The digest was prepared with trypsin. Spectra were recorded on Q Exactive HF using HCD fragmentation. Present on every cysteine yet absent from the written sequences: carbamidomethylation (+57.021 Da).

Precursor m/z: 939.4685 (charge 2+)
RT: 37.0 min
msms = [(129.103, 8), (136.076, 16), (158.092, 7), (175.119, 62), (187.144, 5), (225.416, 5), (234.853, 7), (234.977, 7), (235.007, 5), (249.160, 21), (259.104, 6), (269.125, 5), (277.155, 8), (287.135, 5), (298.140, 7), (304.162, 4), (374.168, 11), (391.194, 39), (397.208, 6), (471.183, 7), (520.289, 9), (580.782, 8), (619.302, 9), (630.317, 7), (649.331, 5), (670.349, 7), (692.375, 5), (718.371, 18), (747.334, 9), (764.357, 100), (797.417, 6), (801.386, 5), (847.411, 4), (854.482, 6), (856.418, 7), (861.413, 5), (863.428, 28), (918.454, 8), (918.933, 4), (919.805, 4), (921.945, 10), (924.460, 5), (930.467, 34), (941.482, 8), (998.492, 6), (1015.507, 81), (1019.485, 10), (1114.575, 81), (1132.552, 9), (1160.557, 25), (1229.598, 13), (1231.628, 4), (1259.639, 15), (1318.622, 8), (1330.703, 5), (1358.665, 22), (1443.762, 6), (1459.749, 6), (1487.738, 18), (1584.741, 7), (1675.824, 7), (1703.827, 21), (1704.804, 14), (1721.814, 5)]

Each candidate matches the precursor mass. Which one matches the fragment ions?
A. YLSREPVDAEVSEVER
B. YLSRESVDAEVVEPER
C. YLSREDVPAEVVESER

Option C.

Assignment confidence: 99%
Fragment ions:
136.08  imm(Y)
158.09  y1-NH3
175.12  y1
249.16  a2
277.16  b2
287.14  y2-NH3
298.14  internal PAE
304.16  y2
374.17  y3-NH3
391.19  y3
397.21  internal VPAE
520.29  b4
580.78  b10^2+
619.30  y5
630.32  b11^2+
649.33  b5
718.37  y6
747.33  b6-NH3
764.36  b6
801.39  y14^2+
847.41  y7
863.43  b7
918.45  y8
930.47  precursor-H2O^2+
1015.51  y9
1114.58  y10
1160.56  b10
1229.60  y11
1231.63  a11
1259.64  b11
1459.75  a13
1487.74  b13
1584.74  y14-NH3
1675.82  a15
1703.83  b15